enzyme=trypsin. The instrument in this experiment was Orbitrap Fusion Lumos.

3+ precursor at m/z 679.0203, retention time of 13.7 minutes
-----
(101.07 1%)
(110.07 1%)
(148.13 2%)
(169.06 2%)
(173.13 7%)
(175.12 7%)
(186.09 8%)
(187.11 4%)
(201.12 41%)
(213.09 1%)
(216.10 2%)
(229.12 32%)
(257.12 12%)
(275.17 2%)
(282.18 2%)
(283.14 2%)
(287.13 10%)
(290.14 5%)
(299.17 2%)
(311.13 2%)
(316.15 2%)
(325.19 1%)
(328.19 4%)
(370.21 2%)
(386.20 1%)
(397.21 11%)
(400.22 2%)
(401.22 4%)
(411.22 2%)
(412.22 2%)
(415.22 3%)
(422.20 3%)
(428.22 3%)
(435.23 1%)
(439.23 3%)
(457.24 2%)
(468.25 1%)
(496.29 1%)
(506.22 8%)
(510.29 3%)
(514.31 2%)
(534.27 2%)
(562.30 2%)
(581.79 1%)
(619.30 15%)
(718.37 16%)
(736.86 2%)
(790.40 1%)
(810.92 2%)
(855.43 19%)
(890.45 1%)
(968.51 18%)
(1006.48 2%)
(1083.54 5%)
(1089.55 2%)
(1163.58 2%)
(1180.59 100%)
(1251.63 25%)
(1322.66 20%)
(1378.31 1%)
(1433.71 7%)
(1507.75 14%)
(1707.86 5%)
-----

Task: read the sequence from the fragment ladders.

The precursor has m/z 679.0203 and charge 3+, which gives a neutral mass of 2034.039 Da.

We read the y series from the C-terminus, starting from water plus a proton (19.018):
y1 175.12: +156.10 = R
y2 290.14: +115.02 = D
y4 506.22: +216.08 = a gap consistent with D + T, or E + S
y5 619.30: +113.08 = L/I
y6 718.37: +99.07 = V
y7 855.43: +137.06 = H
y8 968.51: +113.08 = L/I
y9 1083.54: +115.03 = D
y10 1180.59: +97.05 = P
y11 1251.63: +71.04 = A
y12 1322.66: +71.03 = A
y14 1507.75: +185.09 = a gap consistent with A + N, or G + Q
y16 1707.86: +200.11 = a gap consistent with L/I + S, or T + V
How far from the last y ion to MH+? 327.19 = an unresolved gap

The b series is read from the N-terminus and starts from a proton (1.007):
b2 229.12: +228.11 = a gap consistent with D + L/I, or E + V, or M + P
b3 328.19: +99.07 = V
b4 415.22: +87.03 = S

Joining the ladders at b 415.22 and y 1507.75: 113.08 = L/I

The steps fix (228.11 Da)VSL(185.09 Da)AAPDLHVL(216.08 Da)DR, where a mass stands for residues that they leave open. L = Leu or Ile.

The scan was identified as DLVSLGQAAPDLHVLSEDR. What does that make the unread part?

228.11: DL, 228.111 by calculation
185.09: GQ, 185.080 by calculation
216.08: SE, 216.075 by calculation
Total: 2034.038 Da calculated, 2034.039 Da from the precursor.

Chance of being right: 0.99
Peak labels: 101.07: imm Q; 110.07: imm H; 175.12: y1; 186.09: int(GQ); 187.11: int(VS); 201.12: a2; 213.09: int(PD); 229.12: b2; 257.12: int(GQA); 290.14: y2; 299.17: int(LGQ); 328.19: b3; 370.21: int(LGQA); 386.20: int(SLGQ); 397.21: b4-H2O; 415.22: b4; 428.22: y7²⁺; 506.22: y4; 510.29: b5-H2O; 562.30: int(PDLHV); 581.79: y10-H2O²⁺; 619.30: y5; 718.37: y6; 810.92: y15²⁺; 855.43: y7; 968.51: y8; 1083.54: y9; 1163.58: b12-NH3; 1180.59: y10; 1251.63: y11; 1322.66: y12; 1507.75: y14; 1707.86: y16